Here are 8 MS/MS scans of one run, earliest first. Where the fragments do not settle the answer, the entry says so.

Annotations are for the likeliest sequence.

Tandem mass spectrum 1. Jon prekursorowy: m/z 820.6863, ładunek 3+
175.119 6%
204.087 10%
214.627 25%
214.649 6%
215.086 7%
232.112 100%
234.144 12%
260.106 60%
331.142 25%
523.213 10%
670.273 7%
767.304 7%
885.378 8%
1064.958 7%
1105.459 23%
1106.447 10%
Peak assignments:
ion	m/z
y2	234.144
y4	523.213
y8	885.378
y10	1105.459
y18++	1064.958
b2	260.106
b3	331.142
y12-NH3++	670.273
a2	232.112
Proposed sequence: C(cam)VAPNKC(cam)LC(cam)NHGYSGAFC(cam)ESK with an M+1 precursor - 0.90
Mods: carbamidomethylation on C1, carbamidomethylation on C7, carbamidomethylation on C9 and carbamidomethylation on C18
Theoretical neutral mass: 2458.0286 Da
Intensity explained: 78%
Taxon: Dreissena polymorpha

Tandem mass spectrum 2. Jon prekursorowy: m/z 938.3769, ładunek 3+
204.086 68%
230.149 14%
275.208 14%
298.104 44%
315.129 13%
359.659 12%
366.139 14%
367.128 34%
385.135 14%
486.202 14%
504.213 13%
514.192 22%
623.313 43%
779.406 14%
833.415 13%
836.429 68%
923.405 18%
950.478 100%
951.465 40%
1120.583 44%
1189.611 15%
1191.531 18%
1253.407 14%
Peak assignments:
ion	m/z
y2	275.208
y5	623.313
y7	779.406
y8	836.429
y9	950.478
y11	1120.583
b3	315.129
b3-NH3	298.104
b4-NH3	385.135
b11-H2O	1253.407
internal-TK	230.149
Proposed sequence: QGESFMDDC(cam)NSC(cam)TC(cam)GINGGVSC(cam)TKK with an M+1 precursor - 0.85
Mods: carbamidomethylation on C9, carbamidomethylation on C12, carbamidomethylation on C14 and carbamidomethylation on C22
Theoretical neutral mass: 2811.1027 Da
Intensity explained: 58%

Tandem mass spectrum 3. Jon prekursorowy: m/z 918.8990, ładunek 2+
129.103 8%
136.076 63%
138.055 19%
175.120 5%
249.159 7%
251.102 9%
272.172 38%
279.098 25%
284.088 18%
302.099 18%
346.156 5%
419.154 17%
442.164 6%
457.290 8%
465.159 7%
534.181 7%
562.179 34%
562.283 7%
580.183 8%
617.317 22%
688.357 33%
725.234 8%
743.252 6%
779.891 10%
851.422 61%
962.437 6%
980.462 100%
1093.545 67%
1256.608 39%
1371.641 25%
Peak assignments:
ion	m/z
y1	175.120
y2	272.172
y4	457.290
y5	617.317
y6	688.357
y7	851.422
y8	980.462
y9	1093.545
y10	1256.608
y11	1371.641
b3	302.099
b4	465.159
b5	580.183
b6	743.252
b3-H2O	284.088
b5-H2O	562.179
b6-H2O	725.234
internal-DY-CO	251.102
internal-DY	279.098
internal-C(cam)GK	346.156
internal-YDY	442.164
immonium Y	136.076
Proposed sequence: EGDYDYIEYAC(cam)GKPR with an M+1 precursor - 0.99
Mods: carbamidomethylation on C11
Theoretical neutral mass: 1834.7832 Da
Intensity explained: 88%
Taxon: Dreissena polymorpha

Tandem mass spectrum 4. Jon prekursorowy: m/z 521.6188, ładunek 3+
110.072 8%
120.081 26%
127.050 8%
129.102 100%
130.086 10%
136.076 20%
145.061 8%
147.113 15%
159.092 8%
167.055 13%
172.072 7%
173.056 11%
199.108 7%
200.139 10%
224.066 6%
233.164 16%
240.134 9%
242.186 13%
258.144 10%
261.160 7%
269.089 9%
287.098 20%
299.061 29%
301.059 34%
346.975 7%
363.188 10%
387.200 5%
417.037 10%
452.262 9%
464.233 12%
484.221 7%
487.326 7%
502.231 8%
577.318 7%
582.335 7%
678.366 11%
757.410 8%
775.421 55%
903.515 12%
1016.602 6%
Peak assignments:
ion	m/z
y1	147.113
y3	363.188
y4	464.233
y5	577.318
y6	678.366
y7	775.421
y8	903.515
y8++	452.262
y9	1016.602
y10++	582.335
b2	173.056
b3	287.098
y1-H2O	129.102
y1-NH3	130.086
y2-H2O	258.144
y7-H2O	757.410
b3-H2O	269.089
a2	145.061
internal-GN	172.072
internal-PT	199.108
internal-LF-CO	233.164
internal-LK	242.186
internal-LF	261.160
immonium F	120.081
Proposed sequence: N(deam)GNLFLKPTLTSEK - 0.80; NGN(deam)LFLKPTLTSEK - 0.15
Too few site-determining ions to place the modification firmly.
Taxon: Dreissena polymorpha

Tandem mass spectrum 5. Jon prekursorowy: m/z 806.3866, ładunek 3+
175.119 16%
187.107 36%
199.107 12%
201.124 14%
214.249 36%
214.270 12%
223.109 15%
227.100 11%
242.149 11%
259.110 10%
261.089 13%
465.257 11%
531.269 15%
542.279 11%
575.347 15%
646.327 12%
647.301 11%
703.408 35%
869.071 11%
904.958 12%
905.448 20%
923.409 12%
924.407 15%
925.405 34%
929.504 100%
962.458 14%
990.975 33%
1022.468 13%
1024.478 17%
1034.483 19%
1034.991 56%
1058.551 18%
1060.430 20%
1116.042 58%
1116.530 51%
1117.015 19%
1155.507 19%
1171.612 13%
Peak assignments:
ion	m/z
y1	175.119
y5	575.347
y6	703.408
y8	929.504
y8++	465.257
y9	1058.551
y10	1171.612
y16++	904.958
y17++	962.458
y18++	990.975
y19++	1034.483
y20++	1116.042
b2	187.107
internal-EP-CO	199.107
internal-TV	201.124
internal-EP	227.100
Proposed sequence: SVYSGDTTVAQDLEPEQVTISR with a sodium ion in place of a proton (+21.982 Da); the site is not settled - 0.90
Taxon: Dreissena polymorpha

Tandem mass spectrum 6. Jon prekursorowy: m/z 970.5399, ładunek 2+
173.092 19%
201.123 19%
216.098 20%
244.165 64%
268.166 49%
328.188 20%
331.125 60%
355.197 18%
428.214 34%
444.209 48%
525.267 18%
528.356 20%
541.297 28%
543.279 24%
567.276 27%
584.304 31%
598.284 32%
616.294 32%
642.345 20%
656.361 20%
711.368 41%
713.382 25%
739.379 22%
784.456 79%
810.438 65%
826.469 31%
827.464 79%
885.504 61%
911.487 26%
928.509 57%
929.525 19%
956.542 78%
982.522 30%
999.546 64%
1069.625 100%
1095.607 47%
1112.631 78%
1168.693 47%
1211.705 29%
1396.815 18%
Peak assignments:
ion	m/z
y2	244.165
y4	528.356
y7	827.464
y8	928.509
y9	999.546
y10	1112.631
y11	1211.705
b2	173.092
b6	616.294
y6-NH3	713.382
y8-NH3	911.487
y9-NH3	982.522
b3-H2O	268.166
b4-H2O	355.197
b6-H2O	598.284
b7-H2O	711.368
b8-H2O	810.438
b11-H2O	1095.607
internal-IS	201.123
internal-SQ	216.098
internal-DLV	328.188
internal-SQD	331.125
internal-ISQD	444.209
internal-PSDK(carb)L	584.304
Proposed sequence: ATISQDLVLATPSDK(carb)LPK - 0.90
Mods: carbamylation on K15
Theoretical neutral mass: 1939.0626 Da
Intensity explained: 61%
Taxon: Dreissena polymorpha

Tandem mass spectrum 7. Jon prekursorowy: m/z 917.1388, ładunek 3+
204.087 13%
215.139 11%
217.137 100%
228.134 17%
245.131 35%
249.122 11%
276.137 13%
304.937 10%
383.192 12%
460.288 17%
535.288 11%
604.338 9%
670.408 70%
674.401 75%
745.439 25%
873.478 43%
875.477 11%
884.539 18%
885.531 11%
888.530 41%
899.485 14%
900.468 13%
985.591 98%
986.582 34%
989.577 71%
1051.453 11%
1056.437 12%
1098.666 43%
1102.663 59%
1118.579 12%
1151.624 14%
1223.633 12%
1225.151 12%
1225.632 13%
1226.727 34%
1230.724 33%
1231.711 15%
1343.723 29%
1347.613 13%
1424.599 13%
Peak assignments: nothing assigned
Proposed sequence: none found

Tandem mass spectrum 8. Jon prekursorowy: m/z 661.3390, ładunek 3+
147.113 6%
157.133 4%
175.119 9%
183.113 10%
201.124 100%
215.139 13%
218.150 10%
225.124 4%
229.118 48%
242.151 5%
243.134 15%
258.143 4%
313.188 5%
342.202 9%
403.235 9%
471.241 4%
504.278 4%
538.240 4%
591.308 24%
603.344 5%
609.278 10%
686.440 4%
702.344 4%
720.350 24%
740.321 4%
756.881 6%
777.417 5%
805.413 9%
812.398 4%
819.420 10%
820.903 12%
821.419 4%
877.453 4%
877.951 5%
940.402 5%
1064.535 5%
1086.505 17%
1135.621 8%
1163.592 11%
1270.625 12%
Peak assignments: nothing assigned
Proposed sequence: unknown

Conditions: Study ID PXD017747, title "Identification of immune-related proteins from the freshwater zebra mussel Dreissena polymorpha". The sample was obtained from Dreissena polymorpha. Hemolymph centrifuged into hemocytes (Tri-reagent extraction) and plasma (acetone precipitation); short SDS-PAGE migration, single band, trypsin digestion; nanoLC C18 90 min gradient, Q Exactive HF data-dependent Top20, spectral counting. The enzyme used for digestion was trypsin. Measurements were performed with Q Exactive HF as the instrument.